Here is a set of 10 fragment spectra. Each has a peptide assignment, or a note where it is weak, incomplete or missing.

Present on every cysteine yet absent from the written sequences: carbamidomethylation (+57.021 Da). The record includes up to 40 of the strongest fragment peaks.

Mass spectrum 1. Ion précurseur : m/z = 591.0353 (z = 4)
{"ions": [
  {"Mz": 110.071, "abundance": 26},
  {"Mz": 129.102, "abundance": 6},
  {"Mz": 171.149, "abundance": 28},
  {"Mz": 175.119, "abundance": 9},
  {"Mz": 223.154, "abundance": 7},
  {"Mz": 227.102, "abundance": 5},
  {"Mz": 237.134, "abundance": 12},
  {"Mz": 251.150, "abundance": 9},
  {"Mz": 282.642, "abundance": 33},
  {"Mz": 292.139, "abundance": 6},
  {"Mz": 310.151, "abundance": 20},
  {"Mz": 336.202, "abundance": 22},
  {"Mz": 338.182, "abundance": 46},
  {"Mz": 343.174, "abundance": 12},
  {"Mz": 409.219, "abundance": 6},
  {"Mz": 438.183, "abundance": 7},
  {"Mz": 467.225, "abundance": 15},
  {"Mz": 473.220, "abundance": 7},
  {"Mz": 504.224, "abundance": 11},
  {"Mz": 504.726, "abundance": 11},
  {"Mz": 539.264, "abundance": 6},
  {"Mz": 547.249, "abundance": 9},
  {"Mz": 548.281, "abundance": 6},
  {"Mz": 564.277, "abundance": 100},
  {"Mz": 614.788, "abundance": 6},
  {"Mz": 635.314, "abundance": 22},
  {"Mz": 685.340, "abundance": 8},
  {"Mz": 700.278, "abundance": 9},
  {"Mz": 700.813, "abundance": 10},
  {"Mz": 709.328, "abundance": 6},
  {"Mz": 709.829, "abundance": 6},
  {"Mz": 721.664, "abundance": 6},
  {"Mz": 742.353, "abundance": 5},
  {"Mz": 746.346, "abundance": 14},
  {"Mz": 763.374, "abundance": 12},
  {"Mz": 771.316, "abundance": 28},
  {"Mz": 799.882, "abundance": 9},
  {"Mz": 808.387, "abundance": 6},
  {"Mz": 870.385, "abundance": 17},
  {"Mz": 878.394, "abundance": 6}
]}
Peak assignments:
564.277 y4
338.182 y2
282.642 y4++
171.149 a2
110.071 Imm-H
336.202 b3
635.314 y5
467.225 y3
746.346 y6-NH3
237.134 internal VH
763.374 y6
175.119 y1
547.249 y4-NH3
251.150 internal HL
799.882 b14++
223.154 internal HL-CO
878.394 y7
721.664 y18+++
548.281 internal LYRN(+0.98)
227.102 internal PE
Hits:
* VVHLYRN(+0.98)GKDQDGDQAPEYR, 80%
* VVHLYRNGKDQ(+0.98)DGDQAPEYR, 10%
The peaks do not settle the modification site.

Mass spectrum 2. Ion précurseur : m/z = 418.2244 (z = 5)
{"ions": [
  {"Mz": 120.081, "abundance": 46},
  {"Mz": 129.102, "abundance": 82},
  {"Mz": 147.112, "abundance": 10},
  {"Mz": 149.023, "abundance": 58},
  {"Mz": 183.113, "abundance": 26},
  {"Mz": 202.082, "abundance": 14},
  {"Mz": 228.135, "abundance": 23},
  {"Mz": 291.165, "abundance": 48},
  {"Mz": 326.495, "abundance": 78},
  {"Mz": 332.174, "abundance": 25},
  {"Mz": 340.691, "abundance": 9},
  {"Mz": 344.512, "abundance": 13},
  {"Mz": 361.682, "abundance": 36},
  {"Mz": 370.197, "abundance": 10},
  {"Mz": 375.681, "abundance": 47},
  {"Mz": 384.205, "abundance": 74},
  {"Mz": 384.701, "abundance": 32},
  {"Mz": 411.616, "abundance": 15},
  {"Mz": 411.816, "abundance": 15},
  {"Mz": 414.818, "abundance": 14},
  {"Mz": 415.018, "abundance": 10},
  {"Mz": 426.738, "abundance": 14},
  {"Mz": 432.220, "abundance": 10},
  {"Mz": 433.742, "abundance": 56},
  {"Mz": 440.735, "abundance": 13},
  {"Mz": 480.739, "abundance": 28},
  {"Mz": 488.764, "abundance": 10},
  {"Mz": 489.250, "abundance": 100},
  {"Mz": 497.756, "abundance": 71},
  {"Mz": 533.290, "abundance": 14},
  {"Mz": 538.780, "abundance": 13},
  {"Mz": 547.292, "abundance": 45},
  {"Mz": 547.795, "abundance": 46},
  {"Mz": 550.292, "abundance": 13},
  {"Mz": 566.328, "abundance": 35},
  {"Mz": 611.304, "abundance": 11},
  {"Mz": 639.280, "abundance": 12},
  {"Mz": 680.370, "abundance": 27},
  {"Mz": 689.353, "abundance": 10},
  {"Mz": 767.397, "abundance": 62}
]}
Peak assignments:
489.250 b9-NH3++
129.102 y1-H2O
384.205 y7++
497.756 b9++
767.397 y7
433.742 y8++
291.165 y3
375.681 b7-NH3++
120.081 Imm-F
547.795 b10++ 13C
547.292 b10++
566.328 y5
680.370 y6
332.174 b9+++
228.135 internal LN
414.818 p-NH3^5
202.082 internal SN
440.735 b8++
538.780 b10-NH3++
432.220 b8-NH3++
147.112 y1
415.018 p-NH3^5 13C
488.764 y9-H2O++
340.691 y6++
Hits:
* KNKGDSHLNVQVSNFKSGK, 99%
Precursor mass error: -3.0 ppm
Intensity explained: 70%
Stretches of unproven order: K1-L8, F15-K16, S17-G18

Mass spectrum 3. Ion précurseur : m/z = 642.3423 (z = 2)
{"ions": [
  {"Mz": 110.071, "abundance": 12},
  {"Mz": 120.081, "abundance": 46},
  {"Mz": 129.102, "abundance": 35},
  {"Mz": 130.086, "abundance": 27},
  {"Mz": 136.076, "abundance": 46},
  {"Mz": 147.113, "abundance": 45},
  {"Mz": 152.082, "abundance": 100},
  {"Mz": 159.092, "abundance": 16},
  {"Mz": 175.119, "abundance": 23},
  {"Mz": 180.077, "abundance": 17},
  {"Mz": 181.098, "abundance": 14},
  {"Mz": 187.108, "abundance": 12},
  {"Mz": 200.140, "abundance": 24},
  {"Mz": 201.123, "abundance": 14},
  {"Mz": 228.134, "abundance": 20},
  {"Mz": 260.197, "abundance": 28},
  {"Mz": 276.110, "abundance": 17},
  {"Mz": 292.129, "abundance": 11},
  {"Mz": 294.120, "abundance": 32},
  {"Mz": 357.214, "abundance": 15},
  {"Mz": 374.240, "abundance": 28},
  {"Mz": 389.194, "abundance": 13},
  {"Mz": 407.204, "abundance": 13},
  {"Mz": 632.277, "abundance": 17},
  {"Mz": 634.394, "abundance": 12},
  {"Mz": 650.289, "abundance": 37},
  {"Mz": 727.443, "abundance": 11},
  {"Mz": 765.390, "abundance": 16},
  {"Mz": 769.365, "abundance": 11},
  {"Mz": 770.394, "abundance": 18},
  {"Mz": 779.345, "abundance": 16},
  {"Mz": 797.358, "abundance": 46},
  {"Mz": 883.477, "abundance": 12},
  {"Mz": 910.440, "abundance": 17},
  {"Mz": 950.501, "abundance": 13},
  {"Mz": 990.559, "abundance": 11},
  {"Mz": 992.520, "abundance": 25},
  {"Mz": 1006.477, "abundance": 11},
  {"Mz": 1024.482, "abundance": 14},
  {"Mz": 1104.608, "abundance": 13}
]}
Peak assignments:
152.082 a1
120.081 Imm-F
797.358 b6
147.113 y1
650.289 b5
129.102 y1-H2O
294.120 b2
374.240 y3
260.197 y2
130.086 y1-NH3
200.140 internal NL-CO
228.134 internal NL
910.440 b7
632.277 b5-H2O
276.110 b2-H2O
180.077 b1
779.345 b6-H2O
357.214 y3-NH3
1024.482 b8
389.194 b3-H2O
407.204 b3
1104.608 y9
634.394 y5
110.071 Imm-H
769.365 a6
990.559 y8
1006.477 b8-H2O
Hits:
* (+42.01)-HNLQDFINIK, 99%
Precursor mass error: +2.4 ppm
Intensity explained: 75%
Stretches of unproven order: Q4-D5

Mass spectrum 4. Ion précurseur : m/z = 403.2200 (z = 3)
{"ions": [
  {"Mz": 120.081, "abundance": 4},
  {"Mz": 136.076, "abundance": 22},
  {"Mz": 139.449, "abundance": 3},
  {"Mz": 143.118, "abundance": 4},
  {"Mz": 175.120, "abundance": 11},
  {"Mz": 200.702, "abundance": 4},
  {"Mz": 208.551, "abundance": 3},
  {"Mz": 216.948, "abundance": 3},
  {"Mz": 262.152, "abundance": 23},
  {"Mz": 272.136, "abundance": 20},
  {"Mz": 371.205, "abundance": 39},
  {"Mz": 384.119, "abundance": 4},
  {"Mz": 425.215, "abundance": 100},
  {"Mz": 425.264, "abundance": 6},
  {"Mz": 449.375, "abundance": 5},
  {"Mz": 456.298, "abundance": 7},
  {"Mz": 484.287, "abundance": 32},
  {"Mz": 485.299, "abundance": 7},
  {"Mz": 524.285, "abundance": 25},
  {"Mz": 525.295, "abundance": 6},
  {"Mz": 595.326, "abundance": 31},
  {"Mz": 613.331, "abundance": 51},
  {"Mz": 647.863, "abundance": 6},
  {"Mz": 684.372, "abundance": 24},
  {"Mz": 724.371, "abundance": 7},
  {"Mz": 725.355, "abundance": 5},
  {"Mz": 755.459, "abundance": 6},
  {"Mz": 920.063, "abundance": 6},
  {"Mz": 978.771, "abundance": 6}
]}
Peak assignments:
425.215 y3
613.331 b5
371.205 b3
484.287 b4
595.326 y5
524.285 y4
684.372 b6
262.152 y2
136.076 Imm-Y
272.136 b2
175.120 y1
456.298 a4
724.371 y6
Hits:
* RN(+0.98)VIEAVYSR, 99%
Precursor mass error: +2.1 ppm
Intensity explained: 83%
Stretches of unproven order: R1-N2

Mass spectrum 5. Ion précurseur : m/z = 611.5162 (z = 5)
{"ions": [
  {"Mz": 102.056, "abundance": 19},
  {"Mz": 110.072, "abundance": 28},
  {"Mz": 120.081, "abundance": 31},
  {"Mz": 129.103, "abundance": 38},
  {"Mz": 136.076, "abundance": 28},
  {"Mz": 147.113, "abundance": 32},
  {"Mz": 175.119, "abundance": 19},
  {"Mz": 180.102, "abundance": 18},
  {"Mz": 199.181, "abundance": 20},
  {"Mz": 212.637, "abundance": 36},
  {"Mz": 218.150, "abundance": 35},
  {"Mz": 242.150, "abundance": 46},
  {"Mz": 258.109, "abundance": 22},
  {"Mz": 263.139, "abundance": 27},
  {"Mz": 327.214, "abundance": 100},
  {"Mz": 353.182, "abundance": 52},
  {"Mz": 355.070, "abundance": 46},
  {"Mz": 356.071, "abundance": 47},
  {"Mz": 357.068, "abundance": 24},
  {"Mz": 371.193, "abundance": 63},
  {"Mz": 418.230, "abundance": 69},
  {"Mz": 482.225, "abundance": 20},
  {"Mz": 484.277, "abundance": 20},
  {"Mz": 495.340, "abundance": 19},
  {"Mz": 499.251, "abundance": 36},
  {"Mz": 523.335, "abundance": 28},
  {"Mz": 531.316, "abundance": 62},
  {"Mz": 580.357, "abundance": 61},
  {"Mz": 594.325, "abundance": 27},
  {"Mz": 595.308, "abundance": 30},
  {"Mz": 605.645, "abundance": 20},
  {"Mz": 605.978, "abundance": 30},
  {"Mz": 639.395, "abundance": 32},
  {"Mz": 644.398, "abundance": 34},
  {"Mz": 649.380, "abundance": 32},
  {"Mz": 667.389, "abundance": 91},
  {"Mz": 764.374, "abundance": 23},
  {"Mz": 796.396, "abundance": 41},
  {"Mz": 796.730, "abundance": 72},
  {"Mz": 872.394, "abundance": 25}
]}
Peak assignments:
327.214 b3
667.389 b7
796.730 y22+++ 13C
418.230 y4
531.316 y5
580.357 b6
796.396 y22+++
129.103 y1-H2O
212.637 b4++
218.150 y2
644.398 y6
147.113 y1
649.380 b7-H2O
639.395 a7
523.335 b5
110.072 Imm-H
495.340 a5
102.056 Imm-E
Hits:
* RGLPVGSPPESIISPHHTSEDSELIAEAK, 90%
Precursor mass error: -0.6 ppm
Intensity explained: 55%
Stretches of unproven order: R1-L3, P8-E23, A26-E27

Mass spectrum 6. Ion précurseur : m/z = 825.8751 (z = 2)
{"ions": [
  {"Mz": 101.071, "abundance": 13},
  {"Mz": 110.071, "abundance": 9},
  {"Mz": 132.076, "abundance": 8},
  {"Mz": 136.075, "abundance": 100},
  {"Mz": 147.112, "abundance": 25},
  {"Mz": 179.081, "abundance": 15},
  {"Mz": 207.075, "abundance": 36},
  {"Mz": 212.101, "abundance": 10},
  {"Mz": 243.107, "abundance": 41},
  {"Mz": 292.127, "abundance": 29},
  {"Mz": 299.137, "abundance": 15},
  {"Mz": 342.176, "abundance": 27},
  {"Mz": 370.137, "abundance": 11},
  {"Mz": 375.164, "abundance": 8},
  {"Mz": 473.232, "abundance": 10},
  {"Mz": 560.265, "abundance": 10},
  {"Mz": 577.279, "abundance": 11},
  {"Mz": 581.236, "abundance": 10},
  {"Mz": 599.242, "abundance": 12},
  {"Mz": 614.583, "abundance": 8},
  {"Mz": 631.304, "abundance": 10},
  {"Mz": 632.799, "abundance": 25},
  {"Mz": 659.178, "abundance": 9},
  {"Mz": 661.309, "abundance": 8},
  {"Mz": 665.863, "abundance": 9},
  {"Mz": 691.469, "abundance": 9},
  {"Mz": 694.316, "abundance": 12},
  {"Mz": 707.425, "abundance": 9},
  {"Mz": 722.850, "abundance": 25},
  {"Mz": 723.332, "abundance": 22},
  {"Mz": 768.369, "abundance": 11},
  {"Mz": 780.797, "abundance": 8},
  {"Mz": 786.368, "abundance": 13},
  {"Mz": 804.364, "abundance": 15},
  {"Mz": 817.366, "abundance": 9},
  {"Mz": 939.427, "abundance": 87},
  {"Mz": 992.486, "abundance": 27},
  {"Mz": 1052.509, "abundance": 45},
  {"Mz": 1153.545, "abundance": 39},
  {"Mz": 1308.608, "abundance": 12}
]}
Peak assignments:
136.075 Imm-Y
939.427 y8
1052.509 y9
1153.545 y10
207.075 b1
292.127 internal YQ
632.799 y11-NH3++
147.112 y1
722.850 y12++
179.081 a1
101.071 Imm-Q
694.316 b5-H2O
599.242 b4
577.279 y10++
370.137 b2
768.369 y6
581.236 b4-H2O
560.265 y4
631.304 y5
473.232 y3
817.366 p-NH3++
110.071 Imm-H
Hits:
* (+43.01)-YYQTIGNHASYYK, 99%
Precursor mass error: -7.1 ppm
Intensity explained: 68%
Stretches of unproven order: G6-N7

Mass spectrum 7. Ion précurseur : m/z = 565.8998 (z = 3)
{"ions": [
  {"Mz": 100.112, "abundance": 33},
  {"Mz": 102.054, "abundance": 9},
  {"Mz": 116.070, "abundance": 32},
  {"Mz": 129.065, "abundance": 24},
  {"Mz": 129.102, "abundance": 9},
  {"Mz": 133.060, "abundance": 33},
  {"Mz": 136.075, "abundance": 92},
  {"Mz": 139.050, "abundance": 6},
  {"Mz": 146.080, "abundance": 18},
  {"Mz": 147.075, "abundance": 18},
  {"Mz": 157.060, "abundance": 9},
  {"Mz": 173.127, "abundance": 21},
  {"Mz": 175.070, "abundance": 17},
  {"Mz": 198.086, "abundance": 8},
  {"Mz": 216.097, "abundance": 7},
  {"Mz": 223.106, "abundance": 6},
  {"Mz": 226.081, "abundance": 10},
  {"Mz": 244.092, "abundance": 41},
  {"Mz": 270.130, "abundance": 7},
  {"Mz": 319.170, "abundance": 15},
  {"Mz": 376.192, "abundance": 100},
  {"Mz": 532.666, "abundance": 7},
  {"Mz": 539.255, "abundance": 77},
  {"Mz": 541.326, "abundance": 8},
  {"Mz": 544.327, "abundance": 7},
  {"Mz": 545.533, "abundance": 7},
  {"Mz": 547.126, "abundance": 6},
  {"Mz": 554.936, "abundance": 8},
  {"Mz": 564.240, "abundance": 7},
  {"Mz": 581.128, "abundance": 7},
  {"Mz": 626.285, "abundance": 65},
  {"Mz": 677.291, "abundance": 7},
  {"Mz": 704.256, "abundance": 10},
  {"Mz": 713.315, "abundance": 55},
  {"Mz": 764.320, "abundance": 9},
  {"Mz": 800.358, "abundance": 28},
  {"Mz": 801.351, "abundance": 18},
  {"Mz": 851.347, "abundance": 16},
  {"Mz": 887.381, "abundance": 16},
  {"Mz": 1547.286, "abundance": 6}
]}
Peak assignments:
376.192 y4
136.075 Imm-Y
539.255 y5
626.285 y6
713.315 y7
244.092 b2
800.358 y8
147.075 internal SS-CO
175.070 internal SS
887.381 y9
319.170 y3
704.256 b8-H2O
226.081 b2-H2O
157.060 internal SS-H2O
216.097 a2
270.130 y5++
Hits:
* N(+0.98)QGGYGGSSSSSSYGSGR, 75%
* NQ(+0.98)GGYGGSSSSSSYGSGR, 10%
The peaks do not settle the modification site.

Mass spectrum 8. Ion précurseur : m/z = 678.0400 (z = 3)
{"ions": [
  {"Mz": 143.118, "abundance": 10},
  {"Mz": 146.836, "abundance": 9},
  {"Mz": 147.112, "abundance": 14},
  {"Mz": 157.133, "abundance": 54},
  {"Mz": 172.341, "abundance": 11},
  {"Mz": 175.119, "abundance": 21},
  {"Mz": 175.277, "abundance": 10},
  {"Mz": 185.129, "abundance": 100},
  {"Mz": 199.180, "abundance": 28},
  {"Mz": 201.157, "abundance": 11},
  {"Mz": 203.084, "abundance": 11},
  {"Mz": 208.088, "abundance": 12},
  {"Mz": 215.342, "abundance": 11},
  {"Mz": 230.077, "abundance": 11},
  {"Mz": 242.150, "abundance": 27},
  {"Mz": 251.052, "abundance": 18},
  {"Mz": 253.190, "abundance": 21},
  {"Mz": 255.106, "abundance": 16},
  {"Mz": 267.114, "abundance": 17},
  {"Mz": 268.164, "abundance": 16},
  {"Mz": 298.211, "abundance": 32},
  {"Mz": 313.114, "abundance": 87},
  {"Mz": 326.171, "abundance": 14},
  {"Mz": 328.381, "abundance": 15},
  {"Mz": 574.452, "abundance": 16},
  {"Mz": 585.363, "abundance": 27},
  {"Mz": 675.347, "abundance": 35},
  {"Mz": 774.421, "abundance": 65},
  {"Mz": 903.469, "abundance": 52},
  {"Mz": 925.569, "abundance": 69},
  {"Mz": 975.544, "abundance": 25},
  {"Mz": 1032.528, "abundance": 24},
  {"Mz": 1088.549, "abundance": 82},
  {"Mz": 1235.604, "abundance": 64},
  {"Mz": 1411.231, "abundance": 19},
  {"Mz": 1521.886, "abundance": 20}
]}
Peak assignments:
185.129 b2
1088.549 y9
925.569 b9-H2O
774.421 y6
1235.604 y10
157.133 a2
903.469 y7
675.347 y5
298.211 b3
175.119 y1
Hits:
* LALIGQSLFGQEVYSHLR as its M+1 isotope, 90%
Intensity explained: 53%
Stretches of unproven order: L1-A2, I4-L8, G10-Q11, Y14-L17

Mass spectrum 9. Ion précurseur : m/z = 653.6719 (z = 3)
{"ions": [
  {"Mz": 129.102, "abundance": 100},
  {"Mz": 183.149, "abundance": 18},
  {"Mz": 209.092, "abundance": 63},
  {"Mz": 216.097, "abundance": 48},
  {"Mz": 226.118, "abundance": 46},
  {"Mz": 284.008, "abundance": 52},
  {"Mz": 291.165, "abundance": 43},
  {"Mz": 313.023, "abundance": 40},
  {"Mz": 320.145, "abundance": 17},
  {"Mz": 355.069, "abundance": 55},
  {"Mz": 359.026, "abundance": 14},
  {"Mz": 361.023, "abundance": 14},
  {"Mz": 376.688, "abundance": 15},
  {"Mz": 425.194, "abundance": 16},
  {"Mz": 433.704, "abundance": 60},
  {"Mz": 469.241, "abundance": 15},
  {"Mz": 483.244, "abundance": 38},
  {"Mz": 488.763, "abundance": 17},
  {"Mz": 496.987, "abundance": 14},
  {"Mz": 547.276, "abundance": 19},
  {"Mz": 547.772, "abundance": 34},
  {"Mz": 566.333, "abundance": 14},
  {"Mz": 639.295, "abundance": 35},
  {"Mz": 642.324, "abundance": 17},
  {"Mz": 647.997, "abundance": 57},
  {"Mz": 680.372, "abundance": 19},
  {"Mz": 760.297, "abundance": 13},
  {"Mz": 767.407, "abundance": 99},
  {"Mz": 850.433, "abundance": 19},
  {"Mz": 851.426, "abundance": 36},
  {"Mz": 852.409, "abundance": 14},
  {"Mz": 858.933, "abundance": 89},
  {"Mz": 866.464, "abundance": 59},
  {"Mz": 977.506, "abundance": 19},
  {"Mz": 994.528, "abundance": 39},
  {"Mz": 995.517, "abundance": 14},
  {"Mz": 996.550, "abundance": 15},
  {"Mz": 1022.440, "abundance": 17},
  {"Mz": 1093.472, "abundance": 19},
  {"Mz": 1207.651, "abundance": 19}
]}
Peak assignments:
129.102 y1-H2O
767.407 y7
858.933 y16++
433.704 b8++
866.464 y8
647.997 p-NH3+++
226.118 b2-NH3
291.165 y3
994.528 y9
483.244 b9++
639.295 b6
547.276 b10++
680.372 y6
1207.651 y11
977.506 y9-NH3
850.433 y16-NH3++
488.763 y9-H2O++
320.145 b6++
425.194 b8-NH3++
376.688 b7++
566.333 y5
Hits:
* NKGDSHLNVQVSNFKSGK, 99%
Precursor mass error: -1.6 ppm
Intensity explained: 62%
Stretches of unproven order: N1-K2, G3-H6, F14-K15, S16-K18

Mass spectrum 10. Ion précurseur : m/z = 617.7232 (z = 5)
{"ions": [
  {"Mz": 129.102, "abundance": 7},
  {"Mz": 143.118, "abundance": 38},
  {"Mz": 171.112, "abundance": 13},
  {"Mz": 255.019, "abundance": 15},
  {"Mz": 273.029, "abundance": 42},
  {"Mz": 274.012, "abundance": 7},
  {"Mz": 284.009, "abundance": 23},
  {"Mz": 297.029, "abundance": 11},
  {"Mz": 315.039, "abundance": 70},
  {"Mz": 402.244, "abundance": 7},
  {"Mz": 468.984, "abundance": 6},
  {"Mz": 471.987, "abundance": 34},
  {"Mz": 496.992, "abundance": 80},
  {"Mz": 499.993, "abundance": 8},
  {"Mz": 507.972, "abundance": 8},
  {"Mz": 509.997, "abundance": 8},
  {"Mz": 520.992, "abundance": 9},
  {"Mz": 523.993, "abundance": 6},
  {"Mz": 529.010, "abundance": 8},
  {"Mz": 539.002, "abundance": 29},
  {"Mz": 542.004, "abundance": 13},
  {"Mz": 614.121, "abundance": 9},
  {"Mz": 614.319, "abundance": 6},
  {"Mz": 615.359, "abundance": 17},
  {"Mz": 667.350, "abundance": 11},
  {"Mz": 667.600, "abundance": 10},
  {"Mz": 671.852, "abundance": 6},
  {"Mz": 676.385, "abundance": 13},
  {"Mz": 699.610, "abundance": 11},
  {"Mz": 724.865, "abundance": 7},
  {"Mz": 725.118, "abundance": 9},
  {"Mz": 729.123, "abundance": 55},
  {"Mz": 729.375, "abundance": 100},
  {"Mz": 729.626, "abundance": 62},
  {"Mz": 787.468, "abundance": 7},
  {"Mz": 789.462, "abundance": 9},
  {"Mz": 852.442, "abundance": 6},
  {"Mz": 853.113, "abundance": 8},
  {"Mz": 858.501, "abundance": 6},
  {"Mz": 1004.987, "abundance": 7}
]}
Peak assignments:
143.118 a2
615.359 y6
171.112 b2
614.121 p-NH3^5
402.244 y4
614.319 p-NH3^5 13C
852.442 y23+++
Hits:
* AVTEQGHELSNEERNLLSVAYKNVVGAR as its M+1 isotope, 55%

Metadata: The material is from Homo sapiens. Digestion enzyme: trypsin. The fragmentation method was HCD.